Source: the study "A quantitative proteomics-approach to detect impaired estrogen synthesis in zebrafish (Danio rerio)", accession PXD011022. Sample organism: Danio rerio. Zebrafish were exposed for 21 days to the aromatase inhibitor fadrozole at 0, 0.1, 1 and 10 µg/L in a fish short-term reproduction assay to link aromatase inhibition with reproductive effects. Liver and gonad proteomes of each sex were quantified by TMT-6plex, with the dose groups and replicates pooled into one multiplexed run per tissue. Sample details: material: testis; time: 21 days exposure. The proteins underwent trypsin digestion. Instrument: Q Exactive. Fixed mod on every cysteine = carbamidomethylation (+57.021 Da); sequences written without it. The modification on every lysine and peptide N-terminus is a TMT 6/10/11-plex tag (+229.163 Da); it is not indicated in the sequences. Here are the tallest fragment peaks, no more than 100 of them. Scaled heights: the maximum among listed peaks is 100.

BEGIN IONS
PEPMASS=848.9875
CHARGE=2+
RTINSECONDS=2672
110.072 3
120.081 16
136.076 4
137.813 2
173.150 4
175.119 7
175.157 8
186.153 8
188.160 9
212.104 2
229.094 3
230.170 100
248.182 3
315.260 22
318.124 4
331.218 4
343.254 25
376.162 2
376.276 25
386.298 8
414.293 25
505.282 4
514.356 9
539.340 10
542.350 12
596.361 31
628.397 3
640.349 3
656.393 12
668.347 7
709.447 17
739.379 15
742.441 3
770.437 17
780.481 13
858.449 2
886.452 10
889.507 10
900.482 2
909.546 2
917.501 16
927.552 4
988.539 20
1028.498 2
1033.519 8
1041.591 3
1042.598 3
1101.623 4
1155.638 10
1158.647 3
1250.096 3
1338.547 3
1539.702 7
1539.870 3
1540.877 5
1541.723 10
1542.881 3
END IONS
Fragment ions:
376.276,y1 +K
539.340,y2 +Y
596.361,y3 +G
709.447,y4 +L
780.481,y5 +A
927.552,y6 +F
1041.591,y7 +N
1155.638,y8 +N
343.254,b1 +L
414.293,b2 +A
542.350,b3 +Q
656.393,b4 +N
770.437,b5 +N
917.501,b6 +F
988.539,b7 +A
1101.623,b8 +L
1158.647,b9 +G
900.482,b6-17
315.260,a1
386.298,a2
514.356,a3
628.397,a4
742.441,a5
889.507,a6
229.094,int NN
376.162,int NNF
120.081,imm. F
136.076,imm. Y
230.170,cleaved tag
1042.598,y7 M+1
Leading candidate: LAQNNFALGYK
Confidence in the match: 99%
PTMs: only the fixed ones; Chemical formula: C73[13C]8H127N17[15N]2O20; Calculated monoisotopic mass: 1695.9714 Da; Mass error: -6.4 ppm; Matched intensity: 75%; Bonds covered: 10 of 10; Protein: Non-selective voltage-gated ion channel VDAC3 (vdac3, B0R197); Location: 199-209; Measured neutral mass: 1695.960 Da